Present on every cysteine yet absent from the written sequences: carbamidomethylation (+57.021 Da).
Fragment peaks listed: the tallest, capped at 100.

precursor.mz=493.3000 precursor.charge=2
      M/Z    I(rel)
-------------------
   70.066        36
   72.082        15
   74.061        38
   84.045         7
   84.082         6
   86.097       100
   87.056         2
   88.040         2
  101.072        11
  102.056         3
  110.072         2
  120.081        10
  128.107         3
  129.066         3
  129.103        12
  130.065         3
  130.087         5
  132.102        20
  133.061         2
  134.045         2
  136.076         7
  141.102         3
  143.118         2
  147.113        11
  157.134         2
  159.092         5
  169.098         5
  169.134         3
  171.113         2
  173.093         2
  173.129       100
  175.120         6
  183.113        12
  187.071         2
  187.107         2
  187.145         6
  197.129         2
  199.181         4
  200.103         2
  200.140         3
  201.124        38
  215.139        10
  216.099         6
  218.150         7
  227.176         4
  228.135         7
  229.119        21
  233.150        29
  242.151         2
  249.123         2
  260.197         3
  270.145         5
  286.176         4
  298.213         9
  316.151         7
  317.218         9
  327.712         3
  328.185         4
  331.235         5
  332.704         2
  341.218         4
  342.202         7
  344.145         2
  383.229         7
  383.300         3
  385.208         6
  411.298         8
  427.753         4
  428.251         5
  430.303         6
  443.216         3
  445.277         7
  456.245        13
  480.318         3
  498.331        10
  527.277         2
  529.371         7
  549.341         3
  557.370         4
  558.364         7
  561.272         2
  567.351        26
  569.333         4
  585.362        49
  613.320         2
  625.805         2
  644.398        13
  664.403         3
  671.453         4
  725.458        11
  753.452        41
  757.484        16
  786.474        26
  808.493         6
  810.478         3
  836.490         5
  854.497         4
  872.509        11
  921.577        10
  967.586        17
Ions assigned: y1 +K at 147.11; y2 +I at 260.20; y3 +G at 317.22; y4 +L at 430.30; y5 +V at 529.37; y6 +D at 644.40; y7 +I at 757.48; y8 +D at 872.51; b2 +LD at 229.12; b3 +I at 342.20; y1-H2O at 129.10; y1-NH3 at 130.09; y8-H2O at 854.50; y8-H2O(2+) at 427.75; a2 at 201.12; internal IDV at 328.19; internal DID at 344.15; internal DVLG at 385.21; internal DIDV at 443.22; imm(V) at 72.08; imm(K-NH3) at 84.08; imm(L/I) at 86.10; imm(D) at 88.04
Matches:
1. LDIDVLGIK (confidence 99%)
Modified residues: none; Theoretical neutral mass: 984.5855 Da; Bond coverage: 8 of 8; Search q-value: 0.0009; Protein's organism: Sordaria macrospora; Measured neutral mass: 984.585 Da; Cleavage: one end was not made by the enzyme; Residues whose order the peaks leave open: none

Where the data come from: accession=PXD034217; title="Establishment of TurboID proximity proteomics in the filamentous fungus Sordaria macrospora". Organism: Sordaria macrospora. Recorded for this sample: material: mycelium; medium: Sordaria Westergaard's medium with 50 nM biotin and 40 mg/L arginine; time: 4 days growth; treatment: biotin boost 10 µM, 30 min; extract: biotin affinity purification (Strep-Tactin). Protein cleavage by trypsin. Recorded on Q Exactive HF. Processing: isotope clusters collapsed and converted to charge 1; other peaks left as measured.